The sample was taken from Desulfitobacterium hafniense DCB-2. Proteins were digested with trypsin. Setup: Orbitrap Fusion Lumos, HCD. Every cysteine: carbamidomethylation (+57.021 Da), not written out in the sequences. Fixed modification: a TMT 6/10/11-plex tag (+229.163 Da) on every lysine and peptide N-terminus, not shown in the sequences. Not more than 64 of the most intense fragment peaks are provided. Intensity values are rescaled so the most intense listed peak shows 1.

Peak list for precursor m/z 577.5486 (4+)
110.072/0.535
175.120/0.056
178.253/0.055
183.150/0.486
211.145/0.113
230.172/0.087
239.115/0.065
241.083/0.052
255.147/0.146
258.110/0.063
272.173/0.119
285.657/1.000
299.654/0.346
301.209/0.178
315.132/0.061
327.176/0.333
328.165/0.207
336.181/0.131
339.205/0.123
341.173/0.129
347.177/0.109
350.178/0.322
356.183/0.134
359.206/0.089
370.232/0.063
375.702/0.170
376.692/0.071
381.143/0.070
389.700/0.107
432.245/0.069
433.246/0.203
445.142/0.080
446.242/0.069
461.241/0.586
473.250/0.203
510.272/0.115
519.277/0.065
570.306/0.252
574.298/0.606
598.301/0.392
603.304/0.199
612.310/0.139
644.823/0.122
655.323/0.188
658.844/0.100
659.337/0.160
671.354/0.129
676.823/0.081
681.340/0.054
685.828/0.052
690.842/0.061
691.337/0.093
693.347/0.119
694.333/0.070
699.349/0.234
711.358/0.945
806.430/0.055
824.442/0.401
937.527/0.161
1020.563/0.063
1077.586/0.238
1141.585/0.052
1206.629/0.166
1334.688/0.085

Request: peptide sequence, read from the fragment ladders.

For precursor m/z 577.5486 and charge 4+: neutral mass 2306.165 Da.

y series, C-terminal residue first, counted from water plus a proton (19.018):
y1 175.120: +156.102 = R
y2 272.173: +97.053 = P
y3 359.206: +87.033 = S
y4 473.250: +114.044 = N
y5 574.298: +101.048 = T
y6 711.358: +137.060 = H
y7 824.442: +113.084 = L/I
y8 937.527: +113.085 = L/I
y10 1141.585: +204.058 = a mass that would fit G + M(+15.99)
What remains between the final y ion and the whole peptide (MH+)? 1165.59 = a stretch of undetermined residues

b series read N-terminus first; origin at a proton (1.007):
b1 301.209: +300.202 = A with the terminal +229.16
b2 461.241: +160.032 = C(+57.02)
b3 598.301: +137.060 = H
b4 699.349: +101.048 = T

b 699.349 plus y 1141.585 differs from the neutral mass plus two protons by 467.25 = a stretch of undetermined residues

Together the steps give ACHT<467.25><204.058>LLHTNSPR, with each open stretch written as its mass. L = Leu or Ile.

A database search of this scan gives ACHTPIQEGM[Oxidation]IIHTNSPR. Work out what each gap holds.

The gap of 467.25 is PIQE, calculated 467.238.
The gap of 204.058 is GM[Oxidation], calculated 204.057.
Total: 2306.146 Da calculated, 2306.165 Da from the precursor.

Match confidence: 99%
Identified fragments:
- y1, 175.12
- y2, 272.17
- y3, 359.21
- y4, 473.25
- y5, 574.30
- y6, 711.36
- y6++, 356.18
- y7, 824.44
- y8, 937.53
- y10, 1141.59
- b1, 301.21
- b2, 461.24
- b3, 598.30
- b3++, 299.65
- b4, 699.35
- b4++, 350.18
- b7++, 519.28
- b9++, 612.31
- b10++, 685.83
- y2-NH3, 255.15
- y6-H2O, 693.35
- y6-NH3, 694.33
- y6-H2O++, 347.18
- y7-H2O, 806.43
- y9-CH4SO, 1020.56
- y10-CH4SO, 1077.59
- y11-CH4SO, 1206.63
- y12-CH4SO, 1334.69
- y12-H2O++, 690.84
- y12-NH3++, 691.34
- b4-H2O, 681.34
- b4-H2O++, 341.17
- b5-H2O++, 389.70
- b6-H2O++, 446.24
- b7-H2O++, 510.27
- b9-H2O++, 603.30
- b10-H2O++, 676.82
- a2, 433.25
- a3, 570.31
- a4, 671.35
- internal PI-CO, 183.15
- internal PI, 211.15
- internal HT, 239.12
- internal QE, 258.11
- internal QEG, 315.13
- internal PIQ, 339.21
- immonium H, 110.07
- whole tag, 230.17